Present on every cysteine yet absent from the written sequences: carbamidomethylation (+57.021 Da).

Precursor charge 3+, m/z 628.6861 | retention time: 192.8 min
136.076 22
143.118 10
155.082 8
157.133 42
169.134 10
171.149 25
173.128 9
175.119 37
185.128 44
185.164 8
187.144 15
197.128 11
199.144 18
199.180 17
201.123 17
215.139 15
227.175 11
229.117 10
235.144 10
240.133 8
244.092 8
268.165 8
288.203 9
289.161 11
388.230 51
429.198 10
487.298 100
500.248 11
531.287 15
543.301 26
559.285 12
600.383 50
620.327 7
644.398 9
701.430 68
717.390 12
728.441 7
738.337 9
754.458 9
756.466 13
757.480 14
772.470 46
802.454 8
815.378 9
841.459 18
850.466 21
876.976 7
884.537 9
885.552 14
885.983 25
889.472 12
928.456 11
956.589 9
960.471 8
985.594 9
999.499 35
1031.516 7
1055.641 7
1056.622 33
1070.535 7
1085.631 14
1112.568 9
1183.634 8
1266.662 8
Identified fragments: 175.119 = y(1) +R; 289.161 = y(2) +N; 388.230 = y(3) +V; 487.298 = y(4) +V; 600.383 = y(5) +L; 701.430 = y(6) +T; 772.470 = y(7) +A; 885.552 = y(8) +L; 956.589 = y(9) +A; 1085.631 = y(10) +E; 850.466 = y(15)(2+); 885.983 = y(16)(2+) +A; 185.128 = b(2) +IA; 429.198 = b(4) +ED; 928.456 = b(8); 999.499 = b(9) +A; 500.248 = b(9)(2+); 754.458 = y(7)-18; 841.459 = y(15)-18(2+); 876.976 = y(16)-18(2+); 1266.662 = b(12)-18; 157.133 = a(2); 171.149 = VV-28 internal; 187.144 = TL-28 internal; 197.128 = TL-18 internal; 199.144 = VV internal; 201.123 = DI-28 internal; 215.139 = TL internal; 229.117 = DI internal
Likeliest peptide: IAEDIEKEALATLVVNR
Confidence: confident
Competing matches: none
PTMs: none | Calculated monoisotopic mass: 1883.0364 Da | Error: +0.0 ppm | Cleavages seen: 13 of 16 | Residues the ladder does not order: E3-D4, I5-K7

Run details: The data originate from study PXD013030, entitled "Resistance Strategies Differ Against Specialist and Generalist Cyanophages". Recorded for this sample: organism: Synechococcus; treatment: cyanophage infection. Protein digestion was performed with trypsin. Measured on Q Exactive (HCD).